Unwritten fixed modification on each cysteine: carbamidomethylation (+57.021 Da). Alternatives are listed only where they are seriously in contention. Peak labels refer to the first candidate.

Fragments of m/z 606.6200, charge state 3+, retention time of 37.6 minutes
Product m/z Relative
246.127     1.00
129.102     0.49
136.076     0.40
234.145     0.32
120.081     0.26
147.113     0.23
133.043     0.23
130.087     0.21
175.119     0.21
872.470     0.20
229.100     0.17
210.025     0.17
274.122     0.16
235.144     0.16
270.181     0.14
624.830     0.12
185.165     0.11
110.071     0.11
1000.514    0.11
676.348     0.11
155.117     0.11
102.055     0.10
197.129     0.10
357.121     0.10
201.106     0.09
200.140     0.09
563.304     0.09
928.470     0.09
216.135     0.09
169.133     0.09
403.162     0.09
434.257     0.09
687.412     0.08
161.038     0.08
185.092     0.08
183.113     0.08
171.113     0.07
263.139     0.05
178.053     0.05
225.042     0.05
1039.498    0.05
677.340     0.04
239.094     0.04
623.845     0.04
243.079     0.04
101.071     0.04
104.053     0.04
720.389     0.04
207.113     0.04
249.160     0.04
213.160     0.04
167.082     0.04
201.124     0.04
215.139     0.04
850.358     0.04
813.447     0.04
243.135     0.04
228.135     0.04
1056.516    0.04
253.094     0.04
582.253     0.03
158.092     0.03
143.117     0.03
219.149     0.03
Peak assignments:
imm(Q): 101.071
imm(E): 102.055
imm(M): 104.053
imm(H): 110.071
y1-H2O: 129.102
y1-NH3: 130.087
a1: 133.043
y1: 147.113
y2-H2O: 216.135
y2: 234.145
a2: 246.127
b2: 274.122
b3: 403.162
y4: 434.257
y5: 563.304
y7: 813.447
y8: 928.470
y9-NH3: 1039.498
Putative peptide: CLEMN(deam)LQDHIESISK (good); alternatively CLEMNLQ(deam)DHIESISK (speculative)
Modifications: deamidation on N5; Calculated monoisotopic mass: 1816.8335 Da; Backbone bonds with an ion: 8 of 14; Protein: Dynein axonemal heavy chain 1 (DNAH1, Q9P2D7); Residues: 1133-1147; Species: Homo sapiens; Order not shown by the fragments: C1-L2, M4-Q7, H9-I10, S12-I13

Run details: The sample analysed here came from Homo sapiens. Enzyme: trypsin. Fragmentation by HCD.